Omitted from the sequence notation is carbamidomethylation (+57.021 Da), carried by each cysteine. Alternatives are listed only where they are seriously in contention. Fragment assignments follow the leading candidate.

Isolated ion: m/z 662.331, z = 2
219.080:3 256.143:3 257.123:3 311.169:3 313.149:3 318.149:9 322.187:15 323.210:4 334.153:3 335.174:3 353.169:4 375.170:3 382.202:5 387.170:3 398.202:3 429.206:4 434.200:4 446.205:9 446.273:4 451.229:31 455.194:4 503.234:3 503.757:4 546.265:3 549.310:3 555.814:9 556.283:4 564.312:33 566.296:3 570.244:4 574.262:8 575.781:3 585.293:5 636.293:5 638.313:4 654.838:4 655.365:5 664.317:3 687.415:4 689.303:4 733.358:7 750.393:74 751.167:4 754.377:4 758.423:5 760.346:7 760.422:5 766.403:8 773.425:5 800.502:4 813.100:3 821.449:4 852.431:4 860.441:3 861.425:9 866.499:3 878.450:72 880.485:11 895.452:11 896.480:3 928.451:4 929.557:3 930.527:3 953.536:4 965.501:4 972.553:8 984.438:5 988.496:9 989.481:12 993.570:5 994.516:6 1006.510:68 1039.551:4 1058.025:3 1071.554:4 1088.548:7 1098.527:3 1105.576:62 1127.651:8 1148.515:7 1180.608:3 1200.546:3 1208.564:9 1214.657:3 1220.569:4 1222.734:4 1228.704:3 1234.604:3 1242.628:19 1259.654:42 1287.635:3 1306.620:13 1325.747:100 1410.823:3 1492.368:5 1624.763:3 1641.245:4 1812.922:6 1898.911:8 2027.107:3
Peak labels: y2 +FR = 322.19, y3 +E = 451.23, y4 +L = 564.31, y5 +W = 750.39, y6 +Q = 878.45, y7 +Q = 1006.51, y7++ = 503.76, y8 +V = 1105.58, b2 +AM[Oxidation] = 219.08, b3 +V = 318.15, b4 +Q = 446.21, b5 +Q = 574.26, b6 +W = 760.35, y3-NH3 = 434.20, y5-NH3 = 733.36, y6-H2O = 860.44, y6-NH3 = 861.43, y7-H2O = 988.50, y7-NH3 = 989.48, y8-NH3 = 1088.55, y9-H2O = 1234.60, a5 = 546.27, int(QQ) = 257.12, int(M[Oxidation]VQ) = 375.17, int(QQWL) = 556.28
Peptide: AM[Oxidation]VQQWLEFR, probability 99%
Formula: C60H90N16O16S | Bond coverage: 7 of 9 | Precursor neutral mass: 1322.647 Da | Order not fixed by the main ion series: A1-M2, F9-R10

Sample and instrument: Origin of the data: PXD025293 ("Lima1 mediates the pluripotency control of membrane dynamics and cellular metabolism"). The biological material was derived from Mus musculus. Conditions of this sample: treatment: proximity-dependent biotinylation of Lima1 interactors; extract: anti-biotin antibody enrichment of biotinylated peptides. Enzyme used for proteolysis: trypsin. The mass spectrometer used for acquisition was timsTOF Pro. Processing: isotope clusters collapsed and converted to charge 1; other peaks left as measured.